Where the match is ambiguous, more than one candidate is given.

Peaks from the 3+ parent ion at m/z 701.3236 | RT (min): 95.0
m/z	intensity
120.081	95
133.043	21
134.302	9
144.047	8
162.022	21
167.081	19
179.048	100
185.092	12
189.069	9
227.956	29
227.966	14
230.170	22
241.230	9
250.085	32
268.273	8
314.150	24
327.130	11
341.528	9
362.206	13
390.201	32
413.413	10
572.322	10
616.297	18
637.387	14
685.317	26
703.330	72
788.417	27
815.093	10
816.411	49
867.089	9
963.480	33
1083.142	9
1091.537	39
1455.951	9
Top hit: [+229.1629]-C[+57.0215]PESLFQPSFLGMEAC[+57.0215]
Match probability: 99%
Calculated monoisotopic mass: 2100.9522 Da; Error: -1.5 ppm; Backbone bonds with an ion: 8 of 15; Species: Drosophila melanogaster; Specificity: one end was not made by the enzyme
Identified fragments:
y1 +C[+57.0215]: 179.048
y2 +A: 250.085
b1 +[+229.1629]-C[+57.0215]: 390.201
b3 +PE: 616.297
b4 +S: 703.330
b5 +L: 816.411
b6 +F: 963.480
b7 +Q: 1091.537
b4-H2O: 685.317
a1: 362.206
a5: 788.417
internal-PS-H2O: 167.081
internal-PS: 185.092
internal-GM: 189.069
F immonium: 120.081
C(cam) immonium: 133.043
whole tag: 230.170

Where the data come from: The specimen is from Drosophila melanogaster. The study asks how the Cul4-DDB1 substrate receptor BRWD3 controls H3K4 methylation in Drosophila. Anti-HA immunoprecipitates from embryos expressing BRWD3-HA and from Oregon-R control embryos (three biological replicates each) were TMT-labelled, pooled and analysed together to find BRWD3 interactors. The sample: material: embryos; time: 18-24 h after egg laying; extract: anti-HA immunoprecipitation; mixed conditions: BRWD3-HA IP and Oregon-R control IP, 3 replicates each. For digestion, trypsin was used. Instrument and fragmentation method: Orbitrap Fusion, HCD.